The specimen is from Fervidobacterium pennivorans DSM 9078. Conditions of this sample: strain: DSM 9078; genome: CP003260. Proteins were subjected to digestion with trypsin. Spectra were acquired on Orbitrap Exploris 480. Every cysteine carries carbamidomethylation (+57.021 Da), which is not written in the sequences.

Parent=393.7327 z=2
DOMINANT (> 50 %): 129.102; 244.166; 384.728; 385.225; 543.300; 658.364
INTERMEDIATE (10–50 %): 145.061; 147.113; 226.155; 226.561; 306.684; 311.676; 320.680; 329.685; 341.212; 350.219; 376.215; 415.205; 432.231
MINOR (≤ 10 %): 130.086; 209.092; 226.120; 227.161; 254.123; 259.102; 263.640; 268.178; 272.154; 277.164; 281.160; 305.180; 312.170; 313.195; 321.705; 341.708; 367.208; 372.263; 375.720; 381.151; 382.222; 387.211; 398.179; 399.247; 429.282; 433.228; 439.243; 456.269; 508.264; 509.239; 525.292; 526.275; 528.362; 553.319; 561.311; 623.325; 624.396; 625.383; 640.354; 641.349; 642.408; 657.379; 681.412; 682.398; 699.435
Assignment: SGNRKPK
Posterior probability: 99%
Mods: none
Share of listed intensity explained: 68%
From protein: Protein translocase subunit SecA (secA, H9UDU6)
Species: Fervidobacterium pennivorans
Precursor neutral mass: 785.451 Da
Peak annotations: 129.10 -> y1-H2O, 130.09 -> y1-NH3, 145.06 -> b2, 147.11 -> y1, 226.16 -> y2-H2O, 227.16 -> y2-H2O iso1, 244.17 -> y2, 259.10 -> b3, 263.64 -> b5-NH3++, 272.15 -> b5++, 311.68 -> b6-H2O++, 312.17 -> b6-NH3++, 313.20 -> y5-NH3++, 320.68 -> b6++, 321.71 -> y5++, 341.71 -> y6-NH3++, 350.22 -> y6++, 372.26 -> y3, 384.73 -> precursor-H2O++, 387.21 -> a4, 398.18 -> b4-NH3, 399.25 -> NRK internal, 415.21 -> b4, 456.27 -> GNRK internal, 525.29 -> b5-H2O, 526.28 -> b5-NH3, 528.36 -> y4, 543.30 -> b5, 623.33 -> b6-NH3, 625.38 -> y5-NH3, 640.35 -> b6, 642.41 -> y5, 682.40 -> y6-NH3